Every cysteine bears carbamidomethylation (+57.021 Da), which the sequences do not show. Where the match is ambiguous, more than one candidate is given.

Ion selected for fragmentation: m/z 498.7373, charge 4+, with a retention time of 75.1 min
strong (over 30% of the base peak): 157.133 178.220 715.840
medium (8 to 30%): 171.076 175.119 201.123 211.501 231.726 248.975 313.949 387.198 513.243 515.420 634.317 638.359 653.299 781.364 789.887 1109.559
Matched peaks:
ion	m/z
y1	175.119
y3	387.198
y5	653.299
y6	781.364
y8^2	513.243
y9^2	634.317
y10^2	715.840
a2	157.133
ID: ALDDFYK(gg)MLQHEPDR (99%)
Formula: C87H130N24O28S
Matched intensity: 42%
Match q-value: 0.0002
Source protein: Protein pelota homolog (PELO, Q9BRX2)
Protein positions: 277-291
Taxon: Homo sapiens

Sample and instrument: This sample is of Homo sapiens origin. Conditions of this sample: strain: HEK293T; material: cells; extract: K-ε-GG ubiquitin remnant peptide enrichment. For digestion, trypsin was used. Acquisition details: instrument Orbitrap Fusion Lumos, fragmentation HCD.